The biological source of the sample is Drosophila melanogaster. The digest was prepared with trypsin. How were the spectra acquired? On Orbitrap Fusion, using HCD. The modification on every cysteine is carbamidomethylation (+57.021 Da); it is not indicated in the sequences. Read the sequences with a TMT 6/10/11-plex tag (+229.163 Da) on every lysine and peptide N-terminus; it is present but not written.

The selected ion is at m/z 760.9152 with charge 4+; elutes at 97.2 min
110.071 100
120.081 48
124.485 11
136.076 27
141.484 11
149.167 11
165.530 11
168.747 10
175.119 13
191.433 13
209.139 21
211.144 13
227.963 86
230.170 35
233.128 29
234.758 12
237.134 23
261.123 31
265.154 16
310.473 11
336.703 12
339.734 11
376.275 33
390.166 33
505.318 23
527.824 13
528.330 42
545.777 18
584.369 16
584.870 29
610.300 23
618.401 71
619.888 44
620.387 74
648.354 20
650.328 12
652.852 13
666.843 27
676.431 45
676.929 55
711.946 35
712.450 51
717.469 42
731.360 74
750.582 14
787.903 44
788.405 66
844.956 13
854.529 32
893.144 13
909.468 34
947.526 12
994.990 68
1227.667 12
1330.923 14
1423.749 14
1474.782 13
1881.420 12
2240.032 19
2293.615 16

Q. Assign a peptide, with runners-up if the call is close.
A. YRPQNSDELELLEGDVVHVLEK (99%)

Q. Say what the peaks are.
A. y1 (376.275), y2 (505.318), y3 (618.401), y4 (717.469), y5 (854.529), b7^2+ (545.777), b8^2+ (610.300), b9^2+ (666.843), b10^2+ (731.360), b11^2+ (787.903), b15^2+ (994.990), immonium H (110.071), immonium Y (136.076), intact tag (230.170), b11^2+ isotope (788.405)

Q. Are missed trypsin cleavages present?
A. None.

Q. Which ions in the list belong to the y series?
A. y1, y2, y3, y4 and y5.

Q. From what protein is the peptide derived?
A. CAP, isoform AC (CAP, A0A6M3QH40), residues 2520 to 2541 (shared; other genes: 1).